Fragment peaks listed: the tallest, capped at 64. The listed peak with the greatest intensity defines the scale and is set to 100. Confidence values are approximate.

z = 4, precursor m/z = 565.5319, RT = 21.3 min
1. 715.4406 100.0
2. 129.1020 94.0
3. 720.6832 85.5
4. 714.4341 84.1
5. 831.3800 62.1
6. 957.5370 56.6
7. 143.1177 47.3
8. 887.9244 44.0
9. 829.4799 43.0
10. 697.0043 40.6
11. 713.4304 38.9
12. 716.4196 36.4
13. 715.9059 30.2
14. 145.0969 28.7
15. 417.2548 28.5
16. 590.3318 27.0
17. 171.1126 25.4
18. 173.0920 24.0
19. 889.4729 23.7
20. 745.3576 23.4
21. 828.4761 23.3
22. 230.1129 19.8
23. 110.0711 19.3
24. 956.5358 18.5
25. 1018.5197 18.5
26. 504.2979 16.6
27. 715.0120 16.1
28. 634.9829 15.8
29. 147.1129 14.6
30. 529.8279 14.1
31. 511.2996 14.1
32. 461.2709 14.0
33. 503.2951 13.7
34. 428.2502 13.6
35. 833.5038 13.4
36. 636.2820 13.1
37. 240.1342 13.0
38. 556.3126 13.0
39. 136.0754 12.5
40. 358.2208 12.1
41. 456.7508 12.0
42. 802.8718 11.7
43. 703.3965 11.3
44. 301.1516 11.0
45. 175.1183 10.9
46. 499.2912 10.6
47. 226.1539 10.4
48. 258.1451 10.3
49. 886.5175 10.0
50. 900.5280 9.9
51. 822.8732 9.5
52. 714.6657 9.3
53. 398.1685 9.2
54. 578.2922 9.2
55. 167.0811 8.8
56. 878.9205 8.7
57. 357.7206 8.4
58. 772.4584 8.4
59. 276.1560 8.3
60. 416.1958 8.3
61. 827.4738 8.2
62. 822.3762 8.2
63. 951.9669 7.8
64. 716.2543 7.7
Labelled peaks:
147.1129	y(1)
276.1560	y(2)
461.2709	y(4)
703.3965	y(6)
889.4729	y(7)
1018.5197	y(8)
578.2922	y(9)++
745.3576	y(12)++
802.8718	y(13)++
831.3800	y(14)++
887.9244	y(15)++
951.9669	y(16)++
634.9829	y(16)+++
697.0043	y(18)+++
720.6832	y(19)+++
171.1126	b(2)
129.1020	y(1)-H2O
258.1451	y(2)-H2O
822.3762	y(14)-H2O++
822.8732	y(14)-NH3++
878.9205	y(15)-H2O++
143.1177	a(2)
428.2502	int. GEKL
110.0711	immonium H
136.0754	immonium Y
Suggested sequence: VAGEKLGN[Deamidated]GNYHEWIEGKEK
P(correct): 98%
Could also be: none in contention
Mass error: +0.8 ppm | Explained intensity: 43% | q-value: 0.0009 | Neutral mass: 2258.098 Da | Order not shown by the fragments: G3-E4, G9-Y11, I15-E16, G17-K18

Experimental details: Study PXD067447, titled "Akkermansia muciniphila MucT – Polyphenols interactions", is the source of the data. Sample origin: Akkermansia muciniphila ATCC BAA-835. Recorded for this sample: strain: MucT (ATCC BAA-835); material: cells; medium: basal medium; treatment: vehicle control; time: 21 h. Digested with trypsin. Note that the data were acquired on Orbitrap Exploris 480 with HCD fragmentation.